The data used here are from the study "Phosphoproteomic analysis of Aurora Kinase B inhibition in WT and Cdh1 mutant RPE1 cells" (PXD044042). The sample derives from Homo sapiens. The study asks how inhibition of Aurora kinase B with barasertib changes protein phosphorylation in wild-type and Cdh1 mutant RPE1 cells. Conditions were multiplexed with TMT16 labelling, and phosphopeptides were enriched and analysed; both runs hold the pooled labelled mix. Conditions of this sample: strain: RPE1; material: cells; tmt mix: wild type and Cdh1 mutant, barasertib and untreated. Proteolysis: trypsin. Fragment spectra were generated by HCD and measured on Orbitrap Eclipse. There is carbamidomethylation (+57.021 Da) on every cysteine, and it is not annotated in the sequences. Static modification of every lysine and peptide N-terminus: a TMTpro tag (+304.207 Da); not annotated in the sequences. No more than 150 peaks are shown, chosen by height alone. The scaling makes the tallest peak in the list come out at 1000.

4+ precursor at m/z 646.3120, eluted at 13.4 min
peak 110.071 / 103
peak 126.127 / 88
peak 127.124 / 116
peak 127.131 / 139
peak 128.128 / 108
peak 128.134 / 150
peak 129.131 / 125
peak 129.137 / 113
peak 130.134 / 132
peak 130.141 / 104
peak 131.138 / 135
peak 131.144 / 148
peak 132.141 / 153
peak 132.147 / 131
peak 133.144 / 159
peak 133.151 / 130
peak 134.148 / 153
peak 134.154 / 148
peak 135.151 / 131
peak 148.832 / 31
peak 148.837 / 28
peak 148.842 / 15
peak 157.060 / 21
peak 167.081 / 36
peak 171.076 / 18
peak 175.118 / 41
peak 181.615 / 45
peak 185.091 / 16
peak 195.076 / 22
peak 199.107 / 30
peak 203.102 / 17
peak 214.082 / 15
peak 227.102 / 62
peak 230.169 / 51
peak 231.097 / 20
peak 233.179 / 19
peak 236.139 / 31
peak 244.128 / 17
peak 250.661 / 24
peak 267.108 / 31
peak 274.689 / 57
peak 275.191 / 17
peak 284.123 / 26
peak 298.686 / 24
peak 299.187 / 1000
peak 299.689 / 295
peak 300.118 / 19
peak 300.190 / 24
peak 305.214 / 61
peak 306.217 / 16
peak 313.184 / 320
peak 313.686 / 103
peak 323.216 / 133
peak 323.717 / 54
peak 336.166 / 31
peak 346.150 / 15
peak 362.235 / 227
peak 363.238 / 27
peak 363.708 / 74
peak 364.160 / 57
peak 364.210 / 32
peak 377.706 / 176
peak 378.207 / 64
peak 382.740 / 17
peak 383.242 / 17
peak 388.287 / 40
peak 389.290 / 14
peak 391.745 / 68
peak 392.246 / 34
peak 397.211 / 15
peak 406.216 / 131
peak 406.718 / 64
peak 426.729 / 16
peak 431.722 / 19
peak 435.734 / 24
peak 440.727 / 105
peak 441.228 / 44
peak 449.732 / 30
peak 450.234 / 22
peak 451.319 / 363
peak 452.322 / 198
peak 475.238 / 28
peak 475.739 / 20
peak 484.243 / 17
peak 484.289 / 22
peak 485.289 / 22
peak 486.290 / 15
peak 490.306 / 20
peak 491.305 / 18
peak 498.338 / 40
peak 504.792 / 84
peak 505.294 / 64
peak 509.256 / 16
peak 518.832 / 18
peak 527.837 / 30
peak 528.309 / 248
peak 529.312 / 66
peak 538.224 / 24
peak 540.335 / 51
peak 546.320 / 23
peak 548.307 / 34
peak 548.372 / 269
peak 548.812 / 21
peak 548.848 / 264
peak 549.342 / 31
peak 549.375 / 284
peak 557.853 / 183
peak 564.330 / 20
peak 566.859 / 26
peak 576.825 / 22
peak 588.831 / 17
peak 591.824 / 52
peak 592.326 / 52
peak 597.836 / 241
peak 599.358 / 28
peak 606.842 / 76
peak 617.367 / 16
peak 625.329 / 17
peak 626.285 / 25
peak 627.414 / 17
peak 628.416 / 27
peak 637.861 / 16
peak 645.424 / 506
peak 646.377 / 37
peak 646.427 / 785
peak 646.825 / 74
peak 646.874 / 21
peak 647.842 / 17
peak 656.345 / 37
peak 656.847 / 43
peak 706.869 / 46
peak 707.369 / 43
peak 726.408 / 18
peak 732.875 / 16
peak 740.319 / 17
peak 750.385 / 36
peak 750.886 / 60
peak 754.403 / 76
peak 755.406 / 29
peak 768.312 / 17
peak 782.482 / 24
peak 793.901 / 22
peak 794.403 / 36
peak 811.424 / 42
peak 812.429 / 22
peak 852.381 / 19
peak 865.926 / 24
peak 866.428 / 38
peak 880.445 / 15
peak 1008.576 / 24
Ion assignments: 451.319 y1, 548.372 y2, 528.309 b3-H3PO4, 362.235 b1, 452.322 y1 iso1, 133.144 reporter, 132.141 reporter, 134.148 reporter, 128.134 reporter, 131.144 reporter, 134.154 reporter, 127.131 reporter, 131.138 reporter, 323.216 y3++, 130.134 reporter, 132.147 reporter, 135.151 reporter, 133.151 reporter, 129.131 reporter, 127.124 reporter, 129.137 reporter, 128.128 reporter, 130.141 reporter, 110.071 Imm-H, 126.127 reporter, 504.792 y6++, 754.403 b5-H3PO4, 391.745 y4++, 529.312 b3-H3PO4 iso1, 505.294 y6++ iso1, 305.214 intact tag, 750.886 y11++ iso1, 274.689 y2++, 364.160 internal PEH, 323.717 y3++ iso1, 591.824 y8++, 592.326 y8++ iso1, 706.869 y10++, 656.847 y9++ iso1, 707.369 y10++ iso1, 811.424 b6-H3PO4, 866.428 y14++ iso1, 656.345 y9++, 750.385 y11++, 794.403 y12++ iso1, 548.307 y7++, 392.246 y4++ iso1, 755.406 b5-H3PO4 iso1, 363.238 b1 iso1, 284.123 internal PEG, 626.285 b3, 1008.576 y6, 782.482 y4, 865.926 y14++, 812.429 b6-H3PO4 iso1, 793.901 y12++, 548.812 y7++ iso1, 852.381 b5, 275.191 y2++ iso1, 627.414 y3-H2O, 306.217 intact tag iso1, 346.150 internal PEH-H2O
Match: GPS[+79.9663]PEGSSSTESSPEHPPK
Assignment confidence: 99%
Modifications: phosphorylation on S3 | Elemental formula: C94[13C]14H171N24[15N]4O42P | Calculated mass: 2581.2194 Da | Mass error: -0.2 ppm | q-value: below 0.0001 | Protein match: Serine/arginine repetitive matrix protein 2 (SRRM2, Q9UQ35) | Residues: 1646-1664 | Protein's organism: Homo sapiens | Precursor neutral mass: 2581.219 Da